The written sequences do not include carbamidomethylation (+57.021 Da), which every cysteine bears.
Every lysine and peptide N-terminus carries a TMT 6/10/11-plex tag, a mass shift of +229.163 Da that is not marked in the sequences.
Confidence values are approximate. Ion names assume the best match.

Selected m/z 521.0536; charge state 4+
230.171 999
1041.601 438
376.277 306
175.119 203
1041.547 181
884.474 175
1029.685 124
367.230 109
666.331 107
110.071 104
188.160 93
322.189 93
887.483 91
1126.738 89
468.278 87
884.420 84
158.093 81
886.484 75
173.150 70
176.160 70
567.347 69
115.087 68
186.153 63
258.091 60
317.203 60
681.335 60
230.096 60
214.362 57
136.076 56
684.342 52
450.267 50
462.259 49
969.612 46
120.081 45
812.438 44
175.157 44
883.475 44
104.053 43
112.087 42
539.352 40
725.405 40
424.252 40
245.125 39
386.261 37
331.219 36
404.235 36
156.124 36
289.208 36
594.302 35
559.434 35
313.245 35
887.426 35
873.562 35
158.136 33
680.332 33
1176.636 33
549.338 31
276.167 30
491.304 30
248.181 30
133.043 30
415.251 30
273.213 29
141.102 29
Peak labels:
  230.171 intact tag
  376.277 y1
  1029.685 y5
  367.230 b1
  110.071 imm. H
  1126.738 y6
  468.278 b2
  567.347 b3
  450.267 b2-H2O
  104.053 imm. M
  539.352 a3
  404.235 y10 4+
  549.338 b3-H2O
  133.043 imm. C(cam)
Shortlist:
* HTVPCMPPAKQK (prob. 99%)
Formula: C84[13C]12H160N21[15N]3O22S2
Calculated mass: 2080.1894 Da
Precursor error: -2.0 ppm
Matched intensity: 39%
Bonds covered: 6 of 11
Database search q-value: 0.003
Protein match: Targeting protein for Xklp2 (TPX2, Q9ULW0)
Order taken from the database: P4-M6, P8-Q11

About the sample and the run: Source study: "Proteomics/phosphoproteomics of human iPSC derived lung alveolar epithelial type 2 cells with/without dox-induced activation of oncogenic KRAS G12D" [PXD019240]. The sample originates from Homo sapiens. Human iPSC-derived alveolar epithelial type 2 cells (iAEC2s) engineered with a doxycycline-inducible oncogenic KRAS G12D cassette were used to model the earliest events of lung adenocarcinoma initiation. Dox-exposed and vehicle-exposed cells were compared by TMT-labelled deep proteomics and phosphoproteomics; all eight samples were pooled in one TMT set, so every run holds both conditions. Conditions of this sample: strain: iPSC line with NKX2-1 GFP and SFTPC tdTomato reporters; material: iPSC-derived alveolar epithelial type 2 cells; genotype: doxycycline-inducible KRAS G12D in AAVS1; extract: whole proteome; tmt mix: doxycycline vs vehicle. Digestion protease: trypsin. MS/MS acquired on Q Exactive HF-X. Peaks come from MaxQuant's processed lists, in which most multiply charged fragments are given as 1+.